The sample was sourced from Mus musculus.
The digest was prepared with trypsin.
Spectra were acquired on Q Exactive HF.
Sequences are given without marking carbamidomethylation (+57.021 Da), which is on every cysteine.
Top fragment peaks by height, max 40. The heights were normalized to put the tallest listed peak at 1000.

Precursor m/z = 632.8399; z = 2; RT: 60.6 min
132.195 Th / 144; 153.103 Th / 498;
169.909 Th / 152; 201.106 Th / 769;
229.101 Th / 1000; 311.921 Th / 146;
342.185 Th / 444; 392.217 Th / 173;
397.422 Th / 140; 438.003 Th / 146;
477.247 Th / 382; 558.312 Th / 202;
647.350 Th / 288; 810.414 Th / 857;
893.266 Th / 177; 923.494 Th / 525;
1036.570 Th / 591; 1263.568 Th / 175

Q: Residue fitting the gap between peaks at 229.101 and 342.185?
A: Difference 113.084, in line with leucine or isoleucine (L/I) (residue mass 113.084).

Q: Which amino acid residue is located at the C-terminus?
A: Arginine, written R.

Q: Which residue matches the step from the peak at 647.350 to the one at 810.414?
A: The spacing of 163.064 matches tyrosine (Y), whose residue mass is 163.063.

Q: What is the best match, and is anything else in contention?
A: PMIIYK[+42.0106]GGTSR [99%]

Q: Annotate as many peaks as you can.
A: a2 = 201.11; b2 = 229.10; b3 = 342.19; y5 = 477.25; y6 = 647.35; y7 = 810.41; y8 = 923.49; y9 = 1036.57

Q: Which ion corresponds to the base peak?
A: m/z 229.101 corresponds to b2, i.e. the first 2 residues (PM), charge 1+.

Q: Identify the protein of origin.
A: Gelsolin (Gsn, P13020), residues 541 to 551.